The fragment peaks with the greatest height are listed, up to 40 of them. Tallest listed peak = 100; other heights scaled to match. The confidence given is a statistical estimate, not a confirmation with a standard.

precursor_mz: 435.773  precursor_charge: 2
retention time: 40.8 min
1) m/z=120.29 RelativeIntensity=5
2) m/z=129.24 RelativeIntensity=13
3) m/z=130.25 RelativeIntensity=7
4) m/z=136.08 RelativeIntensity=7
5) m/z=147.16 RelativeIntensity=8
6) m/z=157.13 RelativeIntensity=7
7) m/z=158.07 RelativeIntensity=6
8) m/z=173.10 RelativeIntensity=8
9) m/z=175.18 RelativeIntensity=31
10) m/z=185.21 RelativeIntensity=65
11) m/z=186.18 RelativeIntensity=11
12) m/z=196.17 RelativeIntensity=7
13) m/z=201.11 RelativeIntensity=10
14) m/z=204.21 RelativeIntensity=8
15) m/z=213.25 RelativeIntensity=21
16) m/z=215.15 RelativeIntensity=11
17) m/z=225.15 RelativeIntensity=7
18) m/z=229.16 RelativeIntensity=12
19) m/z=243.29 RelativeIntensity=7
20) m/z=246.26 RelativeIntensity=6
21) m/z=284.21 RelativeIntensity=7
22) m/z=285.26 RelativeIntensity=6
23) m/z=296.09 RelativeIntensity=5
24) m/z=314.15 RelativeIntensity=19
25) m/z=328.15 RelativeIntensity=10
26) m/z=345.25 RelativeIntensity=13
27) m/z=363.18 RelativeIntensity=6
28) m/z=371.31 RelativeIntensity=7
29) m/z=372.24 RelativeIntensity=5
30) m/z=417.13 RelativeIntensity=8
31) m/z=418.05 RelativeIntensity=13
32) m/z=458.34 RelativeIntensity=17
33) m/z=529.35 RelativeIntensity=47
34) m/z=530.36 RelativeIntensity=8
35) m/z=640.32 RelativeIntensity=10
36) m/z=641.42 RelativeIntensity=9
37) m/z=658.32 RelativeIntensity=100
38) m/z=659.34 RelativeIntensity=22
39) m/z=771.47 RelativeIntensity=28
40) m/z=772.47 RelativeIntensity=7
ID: VLEALVAR
Match probability: 0.99
Modified residues: none
Formula: C39H71N11O11
Calculated monoisotopic mass: 869.5335 Da
Bonds covered: 7 of 7
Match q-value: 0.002
From protein: U5 small nuclear ribonucleoprotein 200 kDa helicase (SNRNP200, O75643)
Location: 627-634
Termini: one end was not made by the enzyme
Residues the ladder does not order: none
Fragment assignments:
658.32  y6
185.21  a2
529.35  y5
175.18  y1
771.47  y7
659.34  y6 13C
213.25  b2
314.15  a3
458.34  y4
345.25  y3
229.16  y2-NH3
328.15  y3-NH3
640.32  y6-H2O
530.36  y5 13C
772.47  y7 13C
157.13  y1-H2O
196.17  b2-NH3
246.26  y2

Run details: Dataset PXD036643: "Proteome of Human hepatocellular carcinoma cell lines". Sample organism: Homo sapiens. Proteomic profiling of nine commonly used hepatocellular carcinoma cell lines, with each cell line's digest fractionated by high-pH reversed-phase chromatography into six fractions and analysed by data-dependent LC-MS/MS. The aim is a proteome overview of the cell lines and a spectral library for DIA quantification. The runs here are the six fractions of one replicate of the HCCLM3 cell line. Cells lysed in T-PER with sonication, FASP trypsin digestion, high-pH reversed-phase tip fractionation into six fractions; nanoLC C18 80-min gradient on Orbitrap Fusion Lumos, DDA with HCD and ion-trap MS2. Experimental condition: run type: fraction series; strain: HCCLM3; material: cultured cells; health: hepatocellular carcinoma; medium: DMEM with 10% fetal bovine serum; extract: whole-cell lysate tryptic peptides, high-pH reversed-phase fractionated; fraction: 6. enzyme=trypsin. The fragmentation method was HCD. Fragment masses are of low resolution, good to about 0.5 m/z.